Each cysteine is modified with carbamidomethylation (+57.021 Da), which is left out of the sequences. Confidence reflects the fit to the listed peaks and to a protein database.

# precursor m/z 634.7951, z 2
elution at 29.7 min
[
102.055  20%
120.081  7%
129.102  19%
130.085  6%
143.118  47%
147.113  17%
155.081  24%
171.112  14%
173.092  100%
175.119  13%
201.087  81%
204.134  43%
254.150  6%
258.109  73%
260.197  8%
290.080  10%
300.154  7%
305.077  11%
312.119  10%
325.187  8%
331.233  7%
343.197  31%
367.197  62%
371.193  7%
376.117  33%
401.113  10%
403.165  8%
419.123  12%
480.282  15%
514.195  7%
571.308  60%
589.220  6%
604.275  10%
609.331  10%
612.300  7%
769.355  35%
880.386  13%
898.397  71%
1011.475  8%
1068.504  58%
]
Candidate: AEGIECEIYGK - 99%
Mods: only the fixed ones; Theoretical neutral mass: 1267.5755 Da; Share of listed intensity explained: 77%; Protein's organism: Psylliodes chrysocephalus; Neutral mass: 1267.576 Da
Matched peaks:
147.113 y1
204.134 y2
367.197 y3
480.282 y4
769.355 y6
898.397 y7
1011.475 y8
1068.504 y9
201.087 b2
258.109 b3
371.193 b4
129.102 y1-H2O
130.085 y1-NH3
880.386 y7-H2O
173.092 a2
343.197 a4
143.118 GI-CO internal
171.112 GI internal
290.080 EC internal
300.154 EGI internal
401.113 ECE-H2O internal
403.165 IEC internal
419.123 ECE internal
102.055 imm(E)

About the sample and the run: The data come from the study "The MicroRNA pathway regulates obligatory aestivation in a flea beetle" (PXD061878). The sample analysed here came from Psylliodes chrysocephalus. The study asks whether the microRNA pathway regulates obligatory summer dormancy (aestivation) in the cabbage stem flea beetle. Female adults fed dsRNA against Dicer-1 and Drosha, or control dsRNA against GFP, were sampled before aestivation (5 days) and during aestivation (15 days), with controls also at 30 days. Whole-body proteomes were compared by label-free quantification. Conditions of this sample: material: whole body, adult females (pool of 4). Peptides were generated by digestion with trypsin. Measured on Q Exactive (HCD).